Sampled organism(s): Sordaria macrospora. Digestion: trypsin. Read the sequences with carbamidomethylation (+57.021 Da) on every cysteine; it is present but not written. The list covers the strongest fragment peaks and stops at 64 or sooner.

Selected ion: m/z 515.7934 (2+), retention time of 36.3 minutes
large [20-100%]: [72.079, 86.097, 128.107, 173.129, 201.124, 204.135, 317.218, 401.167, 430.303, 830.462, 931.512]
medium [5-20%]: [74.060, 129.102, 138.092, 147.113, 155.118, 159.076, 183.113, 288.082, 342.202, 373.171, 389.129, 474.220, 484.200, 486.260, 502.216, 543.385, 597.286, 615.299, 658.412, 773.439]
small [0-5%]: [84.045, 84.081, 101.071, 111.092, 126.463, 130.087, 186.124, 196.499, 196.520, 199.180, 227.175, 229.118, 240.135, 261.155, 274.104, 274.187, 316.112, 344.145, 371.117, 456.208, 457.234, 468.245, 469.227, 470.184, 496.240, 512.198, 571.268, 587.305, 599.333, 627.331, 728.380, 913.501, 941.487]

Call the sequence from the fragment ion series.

With m/z 515.7934 and charge 2+, the precursor has a neutral mass of 1029.572 Da.

y series, read from the C-terminus, beginning at water plus a proton (19.018):
y1 147.113: +128.095 = K
y2 204.135: +57.022 = G
y3 317.218: +113.083 = L/I
y4 430.303: +113.085 = L/I
y5 543.385: +113.082 = L/I
y6 658.412: +115.027 = D
y7 773.439: +115.027 = D
y8 830.462: +57.023 = G
y9 931.512: +101.050 = T
Gap between the last y ion and the whole peptide (MH+): 99.07 = V

Series: b; read from: N-terminus; start: a proton (1.007):
b2 201.124: +200.117 = maybe L/I + S, or T + V; order not shown
b4 373.171: +172.047 = maybe D + G; order not shown

This spectrum was matched to VTGDDIIIGK, which has a computed mass of 1029.571 Da. The ladders do not distinguish L from I.

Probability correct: 0.99
Peak identities: 147.11 y1 +K | 204.14 y2 +G | 317.22 y3 +I | 430.30 y4 +I | 543.39 y5 +I | 658.41 y6 +D | 773.44 y7 +D | 830.46 y8 +G | 931.51 y9 +T | 201.12 b2 +VT | 373.17 b4 +GD | 129.10 y1-H2O | 130.09 y1-NH3 | 186.12 y2-H2O | 913.50 y9-H2O | 183.11 b2-H2O | 240.14 b3-H2O | 470.18 b5-H2O | 173.13 a2 | 159.08 internal-TG | 199.18 internal-II-CO | 227.18 internal-II | 229.12 internal-DI | 274.10 internal-TGD | 288.08 internal-GDD | 342.20 internal-DII | 344.15 internal-DDI | 389.13 internal-TGDD | 401.17 internal-GDDI | 72.08 V immonium | 74.06 T immonium | 84.08 K-NH3 immonium | 86.10 L/I immonium